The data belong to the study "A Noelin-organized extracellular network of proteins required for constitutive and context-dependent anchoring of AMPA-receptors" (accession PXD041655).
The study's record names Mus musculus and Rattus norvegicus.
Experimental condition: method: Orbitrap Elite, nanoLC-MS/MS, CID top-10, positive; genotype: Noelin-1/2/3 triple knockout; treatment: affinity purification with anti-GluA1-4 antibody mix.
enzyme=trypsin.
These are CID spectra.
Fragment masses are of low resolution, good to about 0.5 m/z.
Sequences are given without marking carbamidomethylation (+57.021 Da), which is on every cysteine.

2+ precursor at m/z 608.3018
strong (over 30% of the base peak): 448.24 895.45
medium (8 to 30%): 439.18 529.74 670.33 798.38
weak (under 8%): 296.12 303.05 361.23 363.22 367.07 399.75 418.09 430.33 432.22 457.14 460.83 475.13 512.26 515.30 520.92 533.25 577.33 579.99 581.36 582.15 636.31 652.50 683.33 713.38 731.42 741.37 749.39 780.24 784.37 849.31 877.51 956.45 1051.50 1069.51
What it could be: {"[+27.9949]-EYPGAHTATIK": "85%", "something else": "15%"}
Modifications: formylation on the N-terminus | Elemental formula: C54H82N14O18 | Calculated mass: 1214.5932 Da | Mass error: -3.4 ppm | Cleavages seen: 10 of 10 | Order not shown by the fragments: none
Labelled peaks: y9²⁺ 448.24; y9 895.45; y10²⁺ 529.74; y9-H2O²⁺ 439.18; y8 798.38; y6 670.33; y5 533.25; b2-H2O 303.05; y7 741.37; y9-H2O 877.51; b4 475.13; b6 683.33; y8²⁺ 399.75; b10-H2O 1051.50; b4-H2O 457.14; b10 1069.51; y4 432.22; y3 361.23; b3 418.09; b7 784.37; b9 956.45; y5-H2O 515.30